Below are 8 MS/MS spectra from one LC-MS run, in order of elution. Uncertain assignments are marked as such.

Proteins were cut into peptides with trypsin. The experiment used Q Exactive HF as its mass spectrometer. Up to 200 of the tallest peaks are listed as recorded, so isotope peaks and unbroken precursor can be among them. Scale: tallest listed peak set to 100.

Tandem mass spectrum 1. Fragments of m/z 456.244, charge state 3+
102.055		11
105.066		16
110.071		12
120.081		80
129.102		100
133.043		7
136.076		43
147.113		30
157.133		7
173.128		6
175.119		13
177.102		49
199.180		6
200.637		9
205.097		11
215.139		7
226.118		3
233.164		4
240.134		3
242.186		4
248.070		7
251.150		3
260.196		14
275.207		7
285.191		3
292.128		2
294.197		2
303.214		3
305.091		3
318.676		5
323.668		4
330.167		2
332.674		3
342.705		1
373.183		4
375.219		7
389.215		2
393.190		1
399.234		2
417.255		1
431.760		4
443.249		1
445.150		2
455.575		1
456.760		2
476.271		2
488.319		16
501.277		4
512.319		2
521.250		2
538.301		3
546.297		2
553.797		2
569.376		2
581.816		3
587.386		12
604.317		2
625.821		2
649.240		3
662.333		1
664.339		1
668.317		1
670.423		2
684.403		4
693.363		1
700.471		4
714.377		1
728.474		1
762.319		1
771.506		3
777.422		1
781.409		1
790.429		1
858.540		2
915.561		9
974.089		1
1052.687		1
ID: GFSC(cam)GSAIVGGVKK (high, 99%)
Formula: C59H99N17O18S
Matched peaks:
120.081 → Imm-F
129.102 → y1-H2O
133.043 → Imm-C(cam)
147.113 → y1
177.102 → a2
205.097 → b2
275.207 → y2
285.191 → internal GVK
292.128 → b3
294.197 → y6 2+
305.091 → internal SC(cam)G
488.319 → y5
538.301 → y11 2+
581.816 → y12 2+
587.386 → y6
649.240 → b7-H2O
700.471 → y7
762.319 → b8-H2O
771.506 → y8
858.540 → y9
915.561 → y10

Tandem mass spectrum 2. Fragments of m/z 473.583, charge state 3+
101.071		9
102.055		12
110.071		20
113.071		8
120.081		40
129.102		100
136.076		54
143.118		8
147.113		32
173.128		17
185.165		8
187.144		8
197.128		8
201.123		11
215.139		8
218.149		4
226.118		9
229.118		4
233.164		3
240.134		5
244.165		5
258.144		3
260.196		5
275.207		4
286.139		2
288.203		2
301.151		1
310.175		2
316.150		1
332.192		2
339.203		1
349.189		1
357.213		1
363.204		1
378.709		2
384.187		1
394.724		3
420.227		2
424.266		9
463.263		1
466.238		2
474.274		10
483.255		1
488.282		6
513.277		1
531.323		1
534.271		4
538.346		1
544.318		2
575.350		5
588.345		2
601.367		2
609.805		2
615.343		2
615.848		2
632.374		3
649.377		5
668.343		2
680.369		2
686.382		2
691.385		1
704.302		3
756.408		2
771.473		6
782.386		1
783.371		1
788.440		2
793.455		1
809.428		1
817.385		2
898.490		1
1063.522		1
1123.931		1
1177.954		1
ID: no confident match

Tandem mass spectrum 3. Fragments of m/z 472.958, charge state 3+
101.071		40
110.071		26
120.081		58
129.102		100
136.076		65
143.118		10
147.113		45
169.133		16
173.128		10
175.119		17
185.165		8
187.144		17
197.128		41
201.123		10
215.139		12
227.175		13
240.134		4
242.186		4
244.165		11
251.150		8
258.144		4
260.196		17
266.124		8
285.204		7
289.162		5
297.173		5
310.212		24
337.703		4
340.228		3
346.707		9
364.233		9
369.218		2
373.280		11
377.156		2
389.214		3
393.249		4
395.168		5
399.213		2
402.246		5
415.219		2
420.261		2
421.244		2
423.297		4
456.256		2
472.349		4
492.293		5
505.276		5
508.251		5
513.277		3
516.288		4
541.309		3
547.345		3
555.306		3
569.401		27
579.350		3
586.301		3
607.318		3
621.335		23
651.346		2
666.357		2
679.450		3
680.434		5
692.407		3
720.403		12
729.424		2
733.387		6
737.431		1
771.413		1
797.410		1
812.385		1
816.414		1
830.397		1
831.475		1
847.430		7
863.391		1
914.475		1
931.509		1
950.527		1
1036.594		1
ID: unknown

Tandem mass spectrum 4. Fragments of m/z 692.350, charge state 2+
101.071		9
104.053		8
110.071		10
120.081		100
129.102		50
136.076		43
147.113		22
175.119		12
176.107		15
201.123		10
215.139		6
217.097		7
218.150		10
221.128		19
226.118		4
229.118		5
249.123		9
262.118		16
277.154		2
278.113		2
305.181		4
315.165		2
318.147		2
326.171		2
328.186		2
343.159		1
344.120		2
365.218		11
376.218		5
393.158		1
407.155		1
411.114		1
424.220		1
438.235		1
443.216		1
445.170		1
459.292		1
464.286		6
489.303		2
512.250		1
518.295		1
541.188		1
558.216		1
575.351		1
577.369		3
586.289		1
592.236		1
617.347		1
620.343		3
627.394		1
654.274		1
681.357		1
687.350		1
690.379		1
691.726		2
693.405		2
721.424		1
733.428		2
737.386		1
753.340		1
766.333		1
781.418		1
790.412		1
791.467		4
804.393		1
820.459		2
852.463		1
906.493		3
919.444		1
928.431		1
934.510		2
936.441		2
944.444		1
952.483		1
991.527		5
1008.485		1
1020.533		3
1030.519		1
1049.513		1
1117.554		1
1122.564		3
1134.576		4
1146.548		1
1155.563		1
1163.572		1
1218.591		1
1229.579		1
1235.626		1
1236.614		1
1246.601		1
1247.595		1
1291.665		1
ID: unidentified

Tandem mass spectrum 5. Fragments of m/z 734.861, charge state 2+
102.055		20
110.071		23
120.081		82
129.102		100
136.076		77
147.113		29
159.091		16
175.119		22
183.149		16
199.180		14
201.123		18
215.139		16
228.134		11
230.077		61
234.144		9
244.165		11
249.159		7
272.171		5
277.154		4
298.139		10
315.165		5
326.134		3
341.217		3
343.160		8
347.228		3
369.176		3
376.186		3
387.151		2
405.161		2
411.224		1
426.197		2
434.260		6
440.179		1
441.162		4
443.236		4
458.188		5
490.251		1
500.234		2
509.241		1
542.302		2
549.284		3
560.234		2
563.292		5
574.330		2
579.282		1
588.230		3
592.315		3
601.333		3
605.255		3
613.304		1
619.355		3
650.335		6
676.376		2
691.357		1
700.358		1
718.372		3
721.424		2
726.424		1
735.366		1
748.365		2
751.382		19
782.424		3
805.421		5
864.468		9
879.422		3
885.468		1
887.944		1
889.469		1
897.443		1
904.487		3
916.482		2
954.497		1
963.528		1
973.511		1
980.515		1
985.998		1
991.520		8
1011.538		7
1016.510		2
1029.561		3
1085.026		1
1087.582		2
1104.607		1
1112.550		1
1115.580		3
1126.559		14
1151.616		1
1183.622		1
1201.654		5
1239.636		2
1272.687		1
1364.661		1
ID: no reliable match

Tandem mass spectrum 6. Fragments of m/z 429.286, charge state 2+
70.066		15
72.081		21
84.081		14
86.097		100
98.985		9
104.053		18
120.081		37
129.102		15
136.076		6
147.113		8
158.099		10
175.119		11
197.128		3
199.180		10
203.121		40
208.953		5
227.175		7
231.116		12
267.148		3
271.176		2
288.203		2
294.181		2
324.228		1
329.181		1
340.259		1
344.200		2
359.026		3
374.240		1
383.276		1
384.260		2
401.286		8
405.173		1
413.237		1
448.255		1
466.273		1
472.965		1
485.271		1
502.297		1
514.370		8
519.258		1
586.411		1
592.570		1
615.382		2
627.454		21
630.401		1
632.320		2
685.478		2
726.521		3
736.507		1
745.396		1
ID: MVLLLIR (very low, 20%) or MVIILIR (very low, 20%) or MVILLIR (very low, 20%) or MVLLLLR (very low, 20%)
The I/L forms fit the peaks equally well.
Matched peaks under the best match:
72.081 → Imm-V
86.097 → Imm-L/I
104.053 → Imm-M
175.119 → y1
199.180 → internal LL-CO
203.121 → a2
227.175 → internal LL
231.116 → b2
271.176 → y2-NH3
288.203 → y2
340.259 → internal LLL
344.200 → b3
383.276 → y3-H2O
384.260 → y3-NH3
401.286 → y3
514.370 → y4
627.454 → y5
726.521 → y6

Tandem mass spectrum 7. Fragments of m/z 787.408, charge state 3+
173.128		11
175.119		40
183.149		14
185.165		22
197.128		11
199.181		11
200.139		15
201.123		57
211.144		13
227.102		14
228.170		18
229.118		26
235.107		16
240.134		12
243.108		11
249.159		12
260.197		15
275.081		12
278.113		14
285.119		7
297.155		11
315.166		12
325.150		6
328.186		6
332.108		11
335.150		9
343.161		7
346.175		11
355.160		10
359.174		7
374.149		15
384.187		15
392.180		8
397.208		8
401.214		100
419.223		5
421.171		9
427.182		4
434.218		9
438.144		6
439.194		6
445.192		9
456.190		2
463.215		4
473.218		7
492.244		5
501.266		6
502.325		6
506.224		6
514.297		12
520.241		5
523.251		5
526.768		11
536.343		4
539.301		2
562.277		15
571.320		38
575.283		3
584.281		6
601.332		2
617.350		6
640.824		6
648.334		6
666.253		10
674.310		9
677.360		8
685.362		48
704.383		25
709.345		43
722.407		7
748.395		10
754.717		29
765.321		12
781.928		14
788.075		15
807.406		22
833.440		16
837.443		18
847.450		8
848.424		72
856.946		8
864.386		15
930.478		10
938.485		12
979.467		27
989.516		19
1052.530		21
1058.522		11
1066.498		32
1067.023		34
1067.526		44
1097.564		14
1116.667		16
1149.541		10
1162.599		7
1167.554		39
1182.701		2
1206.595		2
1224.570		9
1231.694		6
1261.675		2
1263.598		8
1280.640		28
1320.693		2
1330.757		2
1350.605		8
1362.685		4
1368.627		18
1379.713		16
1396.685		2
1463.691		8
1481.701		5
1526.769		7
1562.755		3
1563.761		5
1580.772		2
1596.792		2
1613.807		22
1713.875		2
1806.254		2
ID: no confident match

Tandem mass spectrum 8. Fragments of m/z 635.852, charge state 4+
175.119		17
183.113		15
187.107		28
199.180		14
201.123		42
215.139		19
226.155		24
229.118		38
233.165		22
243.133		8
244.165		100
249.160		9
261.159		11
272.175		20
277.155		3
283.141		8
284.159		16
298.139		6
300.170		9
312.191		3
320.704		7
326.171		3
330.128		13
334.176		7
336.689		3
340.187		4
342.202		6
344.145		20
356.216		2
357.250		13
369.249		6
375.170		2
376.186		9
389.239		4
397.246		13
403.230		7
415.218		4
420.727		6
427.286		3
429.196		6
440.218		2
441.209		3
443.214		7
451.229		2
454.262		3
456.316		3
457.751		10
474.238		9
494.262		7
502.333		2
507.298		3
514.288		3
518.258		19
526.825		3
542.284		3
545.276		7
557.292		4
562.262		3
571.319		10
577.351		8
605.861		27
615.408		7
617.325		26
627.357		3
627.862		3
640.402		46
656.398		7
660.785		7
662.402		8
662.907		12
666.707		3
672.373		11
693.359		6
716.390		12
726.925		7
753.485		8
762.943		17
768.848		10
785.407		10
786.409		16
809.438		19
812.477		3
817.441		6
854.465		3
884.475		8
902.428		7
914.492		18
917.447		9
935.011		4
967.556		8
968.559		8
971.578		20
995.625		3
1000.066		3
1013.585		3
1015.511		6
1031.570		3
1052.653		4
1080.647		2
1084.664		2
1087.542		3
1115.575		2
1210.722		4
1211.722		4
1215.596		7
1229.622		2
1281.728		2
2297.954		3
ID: IDEVVKDM(ox)AAELGTGNKIPSVLPK (fairly high, 90%)
Formula: C111H190N28O37S
Matched peaks:
201.123 → a2
226.155 → y2-H2O
229.118 → b2
244.165 → y2
272.175 → y5 2+
284.159 → internal PSV
312.191 → y6-NH3 2+
320.704 → y6 2+
344.145 → internal DEV
357.250 → y3
397.246 → internal IPSV
443.214 → internal DEVV
456.316 → y4
526.825 → y10 2+
577.351 → y11 2+
605.861 → y12 2+
640.402 → y6
662.402 → y13 2+
662.907 → y13 2+ M+1
726.925 → y14 2+
753.485 → y7
995.625 → y9
1052.653 → y10
1210.722 → y12
1211.722 → y12 M+1